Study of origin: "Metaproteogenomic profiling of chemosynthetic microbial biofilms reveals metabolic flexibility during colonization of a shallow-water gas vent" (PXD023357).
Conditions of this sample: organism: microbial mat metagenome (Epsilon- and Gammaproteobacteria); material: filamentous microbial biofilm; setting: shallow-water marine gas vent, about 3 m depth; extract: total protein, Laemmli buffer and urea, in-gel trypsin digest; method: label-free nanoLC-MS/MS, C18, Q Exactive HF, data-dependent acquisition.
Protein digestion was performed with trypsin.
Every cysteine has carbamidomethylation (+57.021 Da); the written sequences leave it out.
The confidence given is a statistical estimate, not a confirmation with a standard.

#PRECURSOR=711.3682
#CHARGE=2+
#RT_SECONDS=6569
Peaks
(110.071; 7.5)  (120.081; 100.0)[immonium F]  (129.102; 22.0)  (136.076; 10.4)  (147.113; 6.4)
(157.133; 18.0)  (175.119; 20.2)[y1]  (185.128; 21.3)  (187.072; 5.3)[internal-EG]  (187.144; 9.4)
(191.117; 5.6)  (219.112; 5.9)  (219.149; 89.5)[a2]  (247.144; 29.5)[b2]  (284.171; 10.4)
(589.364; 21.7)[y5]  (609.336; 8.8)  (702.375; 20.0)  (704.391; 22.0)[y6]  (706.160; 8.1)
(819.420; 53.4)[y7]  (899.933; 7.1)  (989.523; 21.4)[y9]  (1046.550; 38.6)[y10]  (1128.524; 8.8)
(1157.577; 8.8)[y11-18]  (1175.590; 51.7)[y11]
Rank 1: FVEGGLN[+0.9840]DLSITR - 99%
Molecular formula: C62H100N16O22
Precursor error: +1.4 ppm
Bonds covered: 7 of 12
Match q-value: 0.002
Measured neutral mass: 1420.722 Da
Residues whose order the peaks leave open: F1-V2, G5-L6, L9-T12